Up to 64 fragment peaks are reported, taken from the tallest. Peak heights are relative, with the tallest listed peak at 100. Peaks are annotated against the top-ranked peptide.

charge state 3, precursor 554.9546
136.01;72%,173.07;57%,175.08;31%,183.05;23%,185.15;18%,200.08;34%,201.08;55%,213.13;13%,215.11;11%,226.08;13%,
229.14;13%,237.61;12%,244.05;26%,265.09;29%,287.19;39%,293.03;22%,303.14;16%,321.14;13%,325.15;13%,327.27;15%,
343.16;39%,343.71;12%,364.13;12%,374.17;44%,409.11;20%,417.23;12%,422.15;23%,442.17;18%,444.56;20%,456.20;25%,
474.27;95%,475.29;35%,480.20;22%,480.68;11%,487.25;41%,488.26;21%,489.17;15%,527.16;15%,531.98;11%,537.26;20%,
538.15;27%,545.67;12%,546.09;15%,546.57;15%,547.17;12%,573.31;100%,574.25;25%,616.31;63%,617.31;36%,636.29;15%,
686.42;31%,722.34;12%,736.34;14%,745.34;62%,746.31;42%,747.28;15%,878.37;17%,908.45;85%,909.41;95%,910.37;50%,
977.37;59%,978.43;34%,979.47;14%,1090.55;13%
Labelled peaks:
mz,ion
175.08,y1 +R
303.14,y2 +K
417.23,y4 +GG
474.27,y5 +G
237.61,y5++
573.31,y6 +V
686.42,y7 +I
343.71,y7++
546.57,y12++
213.13,b5++
977.37,b11
1090.55,b12 +I
545.67,b12++
745.34,b17++
456.20,y5-H2O
480.20,b11-H2O++
475.29,y5 13C
574.25,y6 13C
978.43,b11 13C
Top candidate: GGPRGFSCGSAIVGGGKR
ID confidence: 90%
Other contenders: none close
Calculated monoisotopic mass: 1661.8420 Da
Explained intensity: 33%
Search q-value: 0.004
Taxon: Homo sapiens

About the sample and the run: Source species: Homo sapiens. Sample details: material: cervical cytology cells (ThinPrep liquid-based sample); method: Orbitrap Fusion Lumos, DDA. Cleavage enzyme: trypsin. The fragment scans are low resolution (about ±0.5 m/z).